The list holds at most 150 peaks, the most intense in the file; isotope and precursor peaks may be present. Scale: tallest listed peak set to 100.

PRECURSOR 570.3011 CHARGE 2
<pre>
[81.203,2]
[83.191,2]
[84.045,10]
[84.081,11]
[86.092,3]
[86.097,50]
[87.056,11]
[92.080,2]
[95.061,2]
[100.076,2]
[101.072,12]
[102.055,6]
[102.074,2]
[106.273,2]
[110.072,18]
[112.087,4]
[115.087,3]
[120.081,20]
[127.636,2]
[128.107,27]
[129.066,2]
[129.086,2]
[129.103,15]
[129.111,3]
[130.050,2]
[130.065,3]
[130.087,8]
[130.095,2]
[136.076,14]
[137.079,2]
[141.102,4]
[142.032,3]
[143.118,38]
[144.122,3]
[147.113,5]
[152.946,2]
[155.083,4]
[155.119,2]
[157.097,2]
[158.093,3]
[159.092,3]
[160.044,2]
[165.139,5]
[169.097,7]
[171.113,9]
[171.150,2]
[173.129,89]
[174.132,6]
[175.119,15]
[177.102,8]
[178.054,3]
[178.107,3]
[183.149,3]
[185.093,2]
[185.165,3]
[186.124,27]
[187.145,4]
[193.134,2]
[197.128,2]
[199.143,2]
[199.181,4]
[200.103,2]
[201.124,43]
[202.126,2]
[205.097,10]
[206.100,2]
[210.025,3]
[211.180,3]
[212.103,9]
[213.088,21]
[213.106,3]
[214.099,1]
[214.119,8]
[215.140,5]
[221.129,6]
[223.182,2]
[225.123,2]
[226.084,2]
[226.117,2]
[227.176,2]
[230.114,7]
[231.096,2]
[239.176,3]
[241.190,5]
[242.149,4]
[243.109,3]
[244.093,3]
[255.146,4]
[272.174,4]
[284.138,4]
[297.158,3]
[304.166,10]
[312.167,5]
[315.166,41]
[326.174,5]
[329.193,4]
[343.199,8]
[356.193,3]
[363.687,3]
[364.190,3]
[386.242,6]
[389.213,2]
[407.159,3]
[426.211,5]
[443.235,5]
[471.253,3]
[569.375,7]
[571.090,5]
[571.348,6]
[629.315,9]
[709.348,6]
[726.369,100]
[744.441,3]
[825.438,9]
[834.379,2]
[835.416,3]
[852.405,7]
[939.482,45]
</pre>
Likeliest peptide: TVNVPWNGPR
How sure: 0.99
Other candidates: none close
Modified residues: none
Theoretical neutral mass: 1138.5883 Da
Backbone bonds with an ion: 8 of 9
From protein: Protein deacetylase HDAC6 (Hdac6, Q9Z2V5)
Observed mass: 1138.588 Da
Specificity: one end was not made by the enzyme
Order not shown by the fragments: T1-V2
Peak identities: y1 = 175.12 | y2 = 272.17 | y3 = 329.19 | y4 = 443.24 | y5 = 629.32 | y6 = 726.37 | y6(2+) = 363.69 | y7 = 825.44 | y8 = 939.48 | b2 = 201.12 | b3 = 315.17 | y1-NH3 = 158.09 | y2-NH3 = 255.15 | y3-NH3 = 312.17 | y4-NH3 = 426.21 | y6-NH3 = 709.35 | b3-H2O = 297.16 | a2 = 173.13 | int(GP) = 155.08 | int(VN-CO) = 186.12 | int(VP) = 197.13 | int(VN) = 214.12 | int(PW) = 284.14 | N immonium = 87.06 | R-NH3 immonium = 112.09 | W immonium = 159.09 | a2 M+1 = 174.13 | b2 M+1 = 202.13

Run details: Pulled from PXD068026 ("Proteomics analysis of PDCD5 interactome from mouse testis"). organism=Mus musculus. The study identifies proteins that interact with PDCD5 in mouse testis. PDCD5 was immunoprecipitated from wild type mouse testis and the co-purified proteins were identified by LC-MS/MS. Recorded for this sample: material: testis; genotype: wild type; extract: PDCD5 immunoprecipitate. The proteins were cleaved with trypsin. Spectra from Q Exactive Plus. Charge deconvolution was applied to those fragments whose charge was readable.